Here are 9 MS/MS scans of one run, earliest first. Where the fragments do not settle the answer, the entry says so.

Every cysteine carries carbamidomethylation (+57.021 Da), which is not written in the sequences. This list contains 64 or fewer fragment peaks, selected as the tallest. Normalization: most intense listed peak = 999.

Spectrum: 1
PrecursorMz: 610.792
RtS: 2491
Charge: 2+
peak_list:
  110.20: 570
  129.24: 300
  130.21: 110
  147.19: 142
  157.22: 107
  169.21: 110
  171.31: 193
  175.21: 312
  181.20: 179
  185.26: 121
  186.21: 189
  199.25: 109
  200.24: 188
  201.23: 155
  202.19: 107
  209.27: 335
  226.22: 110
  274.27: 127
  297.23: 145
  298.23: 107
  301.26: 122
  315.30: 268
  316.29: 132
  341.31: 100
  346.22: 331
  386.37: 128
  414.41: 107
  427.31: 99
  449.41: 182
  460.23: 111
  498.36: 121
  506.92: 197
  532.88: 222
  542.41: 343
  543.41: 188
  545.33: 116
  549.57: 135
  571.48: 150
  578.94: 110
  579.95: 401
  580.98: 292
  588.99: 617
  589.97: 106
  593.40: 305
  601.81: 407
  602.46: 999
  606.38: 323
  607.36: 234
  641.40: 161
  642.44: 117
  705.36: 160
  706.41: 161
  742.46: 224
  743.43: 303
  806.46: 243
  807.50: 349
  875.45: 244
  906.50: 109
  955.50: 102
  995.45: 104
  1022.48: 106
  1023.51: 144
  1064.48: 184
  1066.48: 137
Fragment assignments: {"157.22": "y(1)-H2O", "175.21": "y(1)", "181.20": "a(2)", "209.27": "b(2)", "346.22": "b(3)", "460.23": "b(4)", "506.92": "y(9)^2", "542.41": "y(10)^2", "601.81": "parent-H2O^2", "875.45": "y(8) or b(8)-NH3"}
Best match: HADNALTFGPR, carrying a sodium ion in place of a proton (+21.982 Da) at an undetermined site
ID confidence: low, 60%
Other contenders: other, low, 40%

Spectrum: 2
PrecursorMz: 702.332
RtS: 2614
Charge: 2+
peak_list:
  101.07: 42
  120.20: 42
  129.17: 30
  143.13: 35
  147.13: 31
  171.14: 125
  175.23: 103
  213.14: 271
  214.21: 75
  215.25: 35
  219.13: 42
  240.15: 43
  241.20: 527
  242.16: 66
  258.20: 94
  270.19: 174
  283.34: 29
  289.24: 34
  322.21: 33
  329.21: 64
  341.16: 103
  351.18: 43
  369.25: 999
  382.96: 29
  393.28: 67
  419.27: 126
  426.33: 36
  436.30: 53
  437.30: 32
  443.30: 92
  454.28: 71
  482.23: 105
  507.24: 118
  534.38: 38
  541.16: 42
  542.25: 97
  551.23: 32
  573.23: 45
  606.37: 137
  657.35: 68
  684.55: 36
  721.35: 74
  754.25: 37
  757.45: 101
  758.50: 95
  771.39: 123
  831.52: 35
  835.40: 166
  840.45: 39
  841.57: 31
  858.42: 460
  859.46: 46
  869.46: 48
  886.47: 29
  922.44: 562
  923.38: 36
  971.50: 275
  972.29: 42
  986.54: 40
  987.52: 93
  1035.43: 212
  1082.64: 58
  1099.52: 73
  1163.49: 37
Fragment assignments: {"175.23": "y(1)", "213.14": "a(2)", "241.20": "b(2)", "322.21": "y(2)", "341.16": "a(3)", "351.18": "b(3)-H2O", "369.25": "b(3)", "393.28": "y(3)", "454.28": "a(4)", "482.23": "b(4)", "507.24": "y(4)", "551.23": "b(5)-H2O", "606.37": "y(5)", "721.35": "y(6)", "835.40": "y(7)", "869.46": "a(8)", "922.44": "y(8)", "923.38": "y(8) isotope", "1035.43": "y(9)", "1082.64": "b(10)", "1163.49": "y(10)"}
Best match: (+26)-VDQLSNDVNAM(ox)R
ID confidence: high, 85%
Other contenders: other, very low, 15%
PTMs: an acetaldehyde adduct on the N-terminus and oxidation on M11 | Cleavages seen: 10 of 11 | Residues whose order the peaks leave open: V1-D2

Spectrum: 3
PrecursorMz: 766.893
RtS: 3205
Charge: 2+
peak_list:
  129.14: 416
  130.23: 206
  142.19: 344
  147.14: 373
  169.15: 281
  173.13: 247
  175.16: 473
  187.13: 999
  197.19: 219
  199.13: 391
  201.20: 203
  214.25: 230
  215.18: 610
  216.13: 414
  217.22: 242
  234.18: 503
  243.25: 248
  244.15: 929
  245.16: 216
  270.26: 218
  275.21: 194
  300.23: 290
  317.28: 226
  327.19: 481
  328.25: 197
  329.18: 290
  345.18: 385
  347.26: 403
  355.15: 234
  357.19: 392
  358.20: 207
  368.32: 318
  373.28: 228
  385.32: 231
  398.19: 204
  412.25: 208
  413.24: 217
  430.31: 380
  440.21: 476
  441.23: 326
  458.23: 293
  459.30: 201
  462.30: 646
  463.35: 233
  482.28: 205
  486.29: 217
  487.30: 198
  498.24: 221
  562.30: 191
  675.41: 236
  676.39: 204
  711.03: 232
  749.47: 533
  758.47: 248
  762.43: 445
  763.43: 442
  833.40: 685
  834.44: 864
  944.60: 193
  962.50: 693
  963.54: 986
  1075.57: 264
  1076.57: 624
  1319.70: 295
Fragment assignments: {"129.14": "y(1)-H2O", "147.14": "y(1)", "187.13": "a(2)", "197.19": "b(2)-H2O", "215.18": "b(2)", "234.18": "y(2)", "329.18": "y(3)-H2O", "347.26": "y(3)", "440.21": "b(5)-H2O", "458.23": "b(5)", "462.30": "y(4)", "463.35": "y(4) isotope", "675.41": "y(6)", "762.43": "y(7)", "833.40": "y(8)", "962.50": "y(9)", "1075.57": "y(10)"}
Best match: LTN(deam)GALEASNVDLSK
ID confidence: very high, 98%
PTMs: deamidation on N3 | Cleavages seen: 10 of 14 | Residues whose order the peaks leave open: L1-T2, N3-A5, N10-V11

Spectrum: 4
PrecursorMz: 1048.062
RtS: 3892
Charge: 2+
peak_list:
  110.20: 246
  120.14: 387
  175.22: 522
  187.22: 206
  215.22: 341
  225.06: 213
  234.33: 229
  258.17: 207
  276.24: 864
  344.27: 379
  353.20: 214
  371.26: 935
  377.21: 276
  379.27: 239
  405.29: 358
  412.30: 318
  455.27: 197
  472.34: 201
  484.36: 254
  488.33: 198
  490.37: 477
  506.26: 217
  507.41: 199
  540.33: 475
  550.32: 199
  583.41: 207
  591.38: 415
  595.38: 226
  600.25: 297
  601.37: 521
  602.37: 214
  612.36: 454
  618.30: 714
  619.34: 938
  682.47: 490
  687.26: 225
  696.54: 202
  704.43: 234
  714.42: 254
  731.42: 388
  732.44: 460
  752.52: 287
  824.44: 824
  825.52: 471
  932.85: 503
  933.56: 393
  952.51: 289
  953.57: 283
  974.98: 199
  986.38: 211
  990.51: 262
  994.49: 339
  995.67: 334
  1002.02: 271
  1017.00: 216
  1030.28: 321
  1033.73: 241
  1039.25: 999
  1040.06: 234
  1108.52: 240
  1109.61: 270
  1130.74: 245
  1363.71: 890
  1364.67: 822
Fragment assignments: {"110.20": "H immonium", "120.14": "F immonium", "187.22": "a(2)", "215.22": "b(2)", "344.27": "b(3)-H2O", "353.20": "y(3)-H2O", "371.26": "y(3)", "472.34": "b(4)-H2O", "484.36": "y(4)", "490.37": "b(4)", "591.38": "a(5)", "595.38": "y(5)-NH3", "601.37": "b(5)-H2O", "612.36": "y(5)", "619.34": "b(5)", "682.47": "y(13)^2", "704.43": "a(6)", "714.42": "b(6)-H2O", "732.44": "b(6)", "824.44": "y(7)", "825.52": "y(7) isotope", "952.51": "y(8)", "1039.25": "parent-H2O^2", "1108.52": "y(10)", "1363.71": "y(13)", "1364.67": "y(13) isotope"}
Best match: LTFQQ(deam)LPGTGVKPDQLHSK
ID confidence: high, 85%
Other contenders: LTFQ(deam)QLPGTGVKPDQLHSK, very low, 5%
PTMs: deamidation on Q5 | Cleavages seen: 10 of 18 | Residues whose order the peaks leave open: L1-T2, F3-Q4, P7-T9, G10-V11, P13-D14, H17-K19

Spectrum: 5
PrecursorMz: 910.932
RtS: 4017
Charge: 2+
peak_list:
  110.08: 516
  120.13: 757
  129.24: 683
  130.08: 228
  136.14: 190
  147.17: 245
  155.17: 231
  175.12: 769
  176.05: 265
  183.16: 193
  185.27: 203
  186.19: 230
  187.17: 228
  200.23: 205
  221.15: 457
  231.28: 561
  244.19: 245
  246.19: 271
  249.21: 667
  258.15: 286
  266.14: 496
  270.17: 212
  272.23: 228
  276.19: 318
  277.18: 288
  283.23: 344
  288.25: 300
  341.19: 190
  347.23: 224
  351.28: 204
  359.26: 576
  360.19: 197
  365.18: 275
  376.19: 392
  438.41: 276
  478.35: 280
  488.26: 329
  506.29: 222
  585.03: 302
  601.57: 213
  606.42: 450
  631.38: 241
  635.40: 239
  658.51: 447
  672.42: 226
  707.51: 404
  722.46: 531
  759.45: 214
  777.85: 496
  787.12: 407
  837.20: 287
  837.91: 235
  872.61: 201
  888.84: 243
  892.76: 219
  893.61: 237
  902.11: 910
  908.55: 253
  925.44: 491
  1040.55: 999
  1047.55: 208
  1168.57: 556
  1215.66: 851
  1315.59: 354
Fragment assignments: {"136.14": "Y immonium", "175.12": "y(1)", "221.15": "a(2)", "246.19": "y(2)", "249.21": "b(2)", "341.19": "y(3)-H2O", "359.26": "y(3)", "488.26": "b(5)-H2O", "506.29": "b(5)", "585.03": "y(9)^2", "635.40": "b(6)-H2O", "658.51": "y(10)^2", "707.51": "y(6)", "722.46": "y(12)^2", "787.12": "y(13)^2", "902.11": "parent-H2O^2", "925.44": "y(7)", "1040.55": "y(8)", "1168.57": "y(9)", "1315.59": "y(10)"}
Best match: FTEGAFKDW(diox)GYQLAR
ID confidence: high, 90%
PTMs: dioxidation on W9 | Cleavages seen: 10 of 14 | Residues whose order the peaks leave open: F1-T2, G4-A5, G10-Q12

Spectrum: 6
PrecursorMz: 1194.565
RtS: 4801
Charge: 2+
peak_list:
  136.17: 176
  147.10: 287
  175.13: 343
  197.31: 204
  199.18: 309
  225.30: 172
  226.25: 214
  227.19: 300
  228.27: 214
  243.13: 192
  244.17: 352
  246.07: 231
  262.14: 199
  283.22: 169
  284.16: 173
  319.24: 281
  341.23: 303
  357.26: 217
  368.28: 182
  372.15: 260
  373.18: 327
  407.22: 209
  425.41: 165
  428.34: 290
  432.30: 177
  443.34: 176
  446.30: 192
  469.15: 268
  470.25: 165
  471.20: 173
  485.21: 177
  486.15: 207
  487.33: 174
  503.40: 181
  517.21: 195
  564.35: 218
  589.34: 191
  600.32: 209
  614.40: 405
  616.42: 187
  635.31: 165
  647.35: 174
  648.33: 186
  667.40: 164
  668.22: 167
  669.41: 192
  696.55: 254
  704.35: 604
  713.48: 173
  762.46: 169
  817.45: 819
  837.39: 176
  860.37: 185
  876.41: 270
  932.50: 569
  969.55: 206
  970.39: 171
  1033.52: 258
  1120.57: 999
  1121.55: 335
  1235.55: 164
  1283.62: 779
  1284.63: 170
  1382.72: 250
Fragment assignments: {"136.17": "Y immonium", "175.13": "y(1)", "199.18": "a(2)", "227.19": "b(2)", "244.17": "y(2)-H2O", "262.14": "y(2)", "341.23": "b(3)", "357.26": "y(3)-H2O", "428.34": "y(4)-H2O", "446.30": "y(4)", "470.25": "b(4)", "647.35": "y(6)", "704.35": "y(7)", "713.48": "b(6)", "817.45": "y(8)", "876.41": "b(7)", "932.50": "y(9)", "1120.57": "y(11)", "1121.55": "y(11) isotope", "1283.62": "y(12)", "1284.63": "y(12) isotope", "1382.72": "y(13)"}
Best match: LLNEENYEVYGMDIGSNAISR isolated at M+1
ID confidence: very high, 99%
PTMs: none | Cleavages seen: 15 of 20 | Residues whose order the peaks leave open: E5-N6, G11-M12, S16-N17, A18-I19

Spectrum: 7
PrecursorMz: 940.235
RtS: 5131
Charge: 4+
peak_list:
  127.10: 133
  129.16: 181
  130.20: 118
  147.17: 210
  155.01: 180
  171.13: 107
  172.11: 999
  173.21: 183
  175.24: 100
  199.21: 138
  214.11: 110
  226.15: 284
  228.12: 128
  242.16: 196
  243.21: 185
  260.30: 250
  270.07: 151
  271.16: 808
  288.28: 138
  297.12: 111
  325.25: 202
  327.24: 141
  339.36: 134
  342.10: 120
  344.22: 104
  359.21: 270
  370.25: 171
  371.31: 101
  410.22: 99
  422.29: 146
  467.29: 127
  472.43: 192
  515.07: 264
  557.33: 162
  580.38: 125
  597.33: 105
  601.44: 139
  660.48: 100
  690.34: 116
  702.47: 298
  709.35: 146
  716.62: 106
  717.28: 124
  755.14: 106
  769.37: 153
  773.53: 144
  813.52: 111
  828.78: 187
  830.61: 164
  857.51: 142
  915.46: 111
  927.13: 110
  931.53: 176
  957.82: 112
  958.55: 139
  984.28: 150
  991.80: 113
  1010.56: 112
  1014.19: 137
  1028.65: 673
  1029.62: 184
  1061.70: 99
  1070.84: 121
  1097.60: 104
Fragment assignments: {"129.16": "y(1)-H2O", "147.17": "y(1)", "172.11": "b(2)", "260.30": "y(2)", "271.16": "b(3)", "359.21": "y(3)", "370.25": "b(4)", "467.29": "b(5)-NH3", "472.43": "y(4)", "515.07": "y(9)^2", "580.38": "b(6)-NH3", "597.33": "b(6)", "601.44": "y(5)", "702.47": "y(6)", "813.52": "y(7)-NH3", "830.61": "y(7) or y(15)^2", "931.53": "y(8)", "1028.65": "y(9)", "1029.62": "y(9) isotope"}
Best match: GNVVNLSLGFSHPVDHQLP(ox)AGITAECPTQTEIVLK
ID confidence: very low, 30%
Other contenders: GNVVNLSLGFSHPVDH(ox)QLPAGITAECPTQTEIVLK, very low, 15%; GNVVNLSLGFSH(ox)PVDHQLPAGITAECPTQTEIVLK, very low, 15%; GNVVNLSLGFSHP(ox)VDHQLPAGITAECPTQTEIVLK, very low, 10%; other, very low, 30%

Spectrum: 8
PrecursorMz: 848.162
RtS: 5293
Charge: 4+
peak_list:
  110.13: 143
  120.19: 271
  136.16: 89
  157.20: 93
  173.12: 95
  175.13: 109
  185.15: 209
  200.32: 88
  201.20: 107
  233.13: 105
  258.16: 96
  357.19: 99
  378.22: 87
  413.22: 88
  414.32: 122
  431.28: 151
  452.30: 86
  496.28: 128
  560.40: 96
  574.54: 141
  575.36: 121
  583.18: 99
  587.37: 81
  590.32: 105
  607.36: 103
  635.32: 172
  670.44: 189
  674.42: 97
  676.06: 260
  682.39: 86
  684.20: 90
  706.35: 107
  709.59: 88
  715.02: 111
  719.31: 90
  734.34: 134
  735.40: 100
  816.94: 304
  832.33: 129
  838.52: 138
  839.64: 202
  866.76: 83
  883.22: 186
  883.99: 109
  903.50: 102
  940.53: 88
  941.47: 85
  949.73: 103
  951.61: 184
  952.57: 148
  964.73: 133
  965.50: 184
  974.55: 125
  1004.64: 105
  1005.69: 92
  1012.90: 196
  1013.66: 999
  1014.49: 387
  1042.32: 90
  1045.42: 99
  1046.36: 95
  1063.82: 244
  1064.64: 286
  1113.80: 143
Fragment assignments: {"110.13": "H immonium", "136.16": "Y immonium", "378.22": "b(3)", "413.22": "y(3)-H2O", "431.28": "y(3)", "607.36": "a(6)", "635.32": "b(6)", "706.35": "y(5) or a(7)", "734.34": "b(7)", "883.22": "y(14)^2", "964.73": "y(15)^2", "1063.82": "y(17)^2", "1064.64": "b(10)"}
Best match: FN(deam)DSGIVGCLTVTPYYNRPTQEGLFQHFK
ID confidence: high, 85%
Other contenders: other, very low, 15%
PTMs: deamidation on N2 | Cleavages seen: 8 of 28 | Residues whose order the peaks leave open: F1-D3, S4-I6, G8-L10, T11-V12, T13-P14, Y16-Q26, H27-K29

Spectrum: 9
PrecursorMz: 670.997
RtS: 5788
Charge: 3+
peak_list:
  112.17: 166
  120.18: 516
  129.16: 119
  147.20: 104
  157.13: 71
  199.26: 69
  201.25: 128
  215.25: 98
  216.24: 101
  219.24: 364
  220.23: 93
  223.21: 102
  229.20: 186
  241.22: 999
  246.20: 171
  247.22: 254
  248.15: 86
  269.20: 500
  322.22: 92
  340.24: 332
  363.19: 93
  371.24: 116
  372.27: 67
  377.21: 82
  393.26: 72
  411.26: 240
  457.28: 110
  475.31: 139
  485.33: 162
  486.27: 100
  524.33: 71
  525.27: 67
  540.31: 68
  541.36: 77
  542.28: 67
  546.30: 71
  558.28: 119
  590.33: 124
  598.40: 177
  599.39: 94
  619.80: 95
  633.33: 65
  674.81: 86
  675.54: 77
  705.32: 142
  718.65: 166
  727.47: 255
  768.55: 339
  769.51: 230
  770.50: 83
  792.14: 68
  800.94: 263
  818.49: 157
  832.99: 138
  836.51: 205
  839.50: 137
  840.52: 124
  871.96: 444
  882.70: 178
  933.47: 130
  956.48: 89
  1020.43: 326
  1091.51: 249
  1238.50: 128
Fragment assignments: {"120.18": "F immonium", "129.16": "y(1)-H2O", "147.20": "y(1)", "241.22": "a(2)", "269.20": "b(2)", "322.22": "b(3)-H2O", "340.24": "b(3)", "393.26": "b(4)-H2O", "411.26": "b(4)", "457.28": "y(4)-H2O", "475.31": "y(4)", "485.33": "y(13)^3", "546.30": "y(10)^2", "558.28": "b(5)", "590.33": "y(5)", "619.80": "y(11)^2", "674.81": "y(12)-H2O^2", "705.32": "y(6)", "727.47": "y(13)^2", "768.55": "b(14)^2", "792.14": "y(14)-H2O^2", "800.94": "y(14)^2", "818.49": "y(7)", "836.51": "y(15)^2", "871.96": "y(16)^2", "933.47": "y(8)", "1020.43": "y(9)", "1091.51": "y(10)", "1238.50": "y(11)"}
Best match: (+26)-ELAAFSQFASDLDDATRK
ID confidence: moderate, 80%
Other contenders: other, very low, 20%

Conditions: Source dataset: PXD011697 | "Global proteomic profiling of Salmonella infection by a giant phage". Conditions of this sample: organism: Salmonella enterica serovar Typhimurium; material: cells; medium: M9CA medium with glucose. The sample was digested using trypsin. Mass spectrometer: Orbitrap Fusion Lumos. MS2 resolution: low (0.5 m/z tolerance).